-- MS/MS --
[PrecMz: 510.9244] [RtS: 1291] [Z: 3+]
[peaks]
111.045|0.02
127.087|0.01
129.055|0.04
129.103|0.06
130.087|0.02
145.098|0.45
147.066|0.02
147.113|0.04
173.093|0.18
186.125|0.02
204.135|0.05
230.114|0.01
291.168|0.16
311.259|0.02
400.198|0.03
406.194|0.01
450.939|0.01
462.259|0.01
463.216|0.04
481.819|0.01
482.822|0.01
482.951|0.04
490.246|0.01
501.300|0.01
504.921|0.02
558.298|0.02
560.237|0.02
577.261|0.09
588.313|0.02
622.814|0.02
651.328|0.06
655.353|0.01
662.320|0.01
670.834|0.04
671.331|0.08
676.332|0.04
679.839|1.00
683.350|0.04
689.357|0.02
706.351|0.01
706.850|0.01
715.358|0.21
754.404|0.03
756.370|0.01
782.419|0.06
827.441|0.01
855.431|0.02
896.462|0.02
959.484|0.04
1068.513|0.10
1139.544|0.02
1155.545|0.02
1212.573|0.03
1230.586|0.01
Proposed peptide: TAGGERPSVVNGDSGK, very strong
Formula: C61H103N21O25; Error: +5.2 ppm; Intensity explained: 82%; Cleavages seen: 14 of 15; Protein match: tRNA-splicing endonuclease subunit Sen2 (TSEN2, Q8NCE0); Order not shown by the fragments: P7-S8
Explained peaks: [(679.84, "y_14++"), (145.10, "a_2"), (715.36, "y_15++"), (173.09, "b_2"), (291.17, "y_3"), (577.26, "y_6"), (671.33, "y_14-NH3++"), (651.33, "y_13++"), (129.10, "y_1-H2O"), (204.14, "y_2"), (463.22, "y_5"), (676.33, "y_7"), (670.83, "y_14-H2O++"), (959.48, "y_10"), (147.11, "y_1"), (400.20, "int GGER"), (558.30, "y_11++"), (855.43, "b_9"), (130.09, "y_1-NH3"), (622.81, "y_12++"), (560.24, "y_6-NH3"), (186.13, "y_2-H2O"), (504.92, "prec-H2O+++"), (706.85, "y_15-NH3++"), (706.35, "y_15-H2O++"), (827.44, "a_9"), (756.37, "b_8"), (230.11, "b_3"), (406.19, "y_4")]

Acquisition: The sample was obtained from Homo sapiens. These are HCD spectra.